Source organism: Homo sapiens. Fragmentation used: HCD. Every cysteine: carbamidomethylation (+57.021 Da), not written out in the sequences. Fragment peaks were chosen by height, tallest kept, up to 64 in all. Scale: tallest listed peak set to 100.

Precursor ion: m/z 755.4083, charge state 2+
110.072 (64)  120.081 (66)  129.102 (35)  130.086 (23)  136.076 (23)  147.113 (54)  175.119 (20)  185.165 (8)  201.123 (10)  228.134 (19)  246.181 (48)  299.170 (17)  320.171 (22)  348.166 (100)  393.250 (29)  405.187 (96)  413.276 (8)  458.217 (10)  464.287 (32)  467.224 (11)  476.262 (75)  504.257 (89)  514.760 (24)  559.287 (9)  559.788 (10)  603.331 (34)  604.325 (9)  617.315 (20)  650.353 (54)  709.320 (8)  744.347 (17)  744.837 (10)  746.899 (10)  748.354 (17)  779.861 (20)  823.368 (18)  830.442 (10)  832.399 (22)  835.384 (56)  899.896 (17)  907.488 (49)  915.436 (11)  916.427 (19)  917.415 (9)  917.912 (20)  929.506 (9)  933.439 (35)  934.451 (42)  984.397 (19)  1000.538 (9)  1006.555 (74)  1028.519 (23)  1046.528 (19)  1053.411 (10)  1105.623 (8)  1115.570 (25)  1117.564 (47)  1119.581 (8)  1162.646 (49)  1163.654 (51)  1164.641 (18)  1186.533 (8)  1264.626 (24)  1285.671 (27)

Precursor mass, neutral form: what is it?
Evaluating 2 × (m/z − 1.00728) gives 1508.802 Da.

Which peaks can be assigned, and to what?
147.113  y1 +K
246.181  y2 +V
393.250  y3 +F
464.287  y4 +A
907.488  y8
1006.555  y9 +V
1105.623  y10 +V
1162.646  y11 +G
650.353  y12 2+ +H
348.166  b3 +[Gln->pyro-Glu]-QVH
405.187  b4 +G
504.257  b5 +V
603.331  b6 +V
832.399  b8 +ND
933.439  b9 +T
467.224  b9 2+
1046.528  b10 +I
1117.564  b11 +A
559.287  b11 2+
1264.626  b12 +F
129.102  y1-H2O
130.086  y1-NH3
915.436  b9-H2O
458.217  b9-H2O 2+
1028.519  b10-H2O
514.760  b10-H2O 2+
320.171  a3
476.262  a5
746.899  precursor-NH3 2+
110.072  imm H
120.081  imm F
559.788  b11 2+ 13C
1163.654  y11 13C

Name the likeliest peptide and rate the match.
[Gln->pyro-Glu]-QVHGVVNDTIAFVK
Est. probability: 99%

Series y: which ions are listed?
y1, y2, y3, y4, y8, y9, y10, y11 and y12.